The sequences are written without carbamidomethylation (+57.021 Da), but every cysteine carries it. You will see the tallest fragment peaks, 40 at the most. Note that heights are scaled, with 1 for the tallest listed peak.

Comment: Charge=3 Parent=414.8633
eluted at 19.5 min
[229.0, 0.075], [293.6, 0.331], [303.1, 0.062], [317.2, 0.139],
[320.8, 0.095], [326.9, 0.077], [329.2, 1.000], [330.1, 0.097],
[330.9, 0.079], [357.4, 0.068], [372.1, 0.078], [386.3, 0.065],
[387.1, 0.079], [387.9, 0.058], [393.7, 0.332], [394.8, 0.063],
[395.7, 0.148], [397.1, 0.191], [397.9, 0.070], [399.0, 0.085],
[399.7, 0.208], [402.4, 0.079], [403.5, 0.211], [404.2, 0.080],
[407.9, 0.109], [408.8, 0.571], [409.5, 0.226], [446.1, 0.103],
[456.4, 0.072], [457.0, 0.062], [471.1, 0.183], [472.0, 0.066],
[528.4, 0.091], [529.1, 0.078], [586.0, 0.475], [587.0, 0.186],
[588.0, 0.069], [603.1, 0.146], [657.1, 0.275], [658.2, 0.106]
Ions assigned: 446.1 is y_4, 657.1 is y_6 +PN, 329.2 is y_6 2+, 372.1 is b_3 +HAY, 471.1 is b_4 +V, 586.0 is b_5 +D, 293.6 is b_5 2+, 399.0 is b_7 2+ +PN, 408.8 is parent-H2O 3+, 472.0 is b_4 13C, 587.0 is b_5 13C, 658.2 is y_6 13C
Proposed sequence: HAYVDPNDPSK [strong]
Molecular formula: C54H79N15O19 | Monoisotopic mass: 1241.5677 Da | Mass error: +0.3 ppm | Intensity explained: 52% | Bond coverage: 4 of 10 | Observed mass: 1241.568 Da | Residues the ladder does not order: H1-Y3, P6-N7, D8-K11

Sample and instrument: Proteins were proteolysed with trypsin. Method used for fragmentation: CID. Fragments were measured at unit resolution, so match them within 0.5 m/z.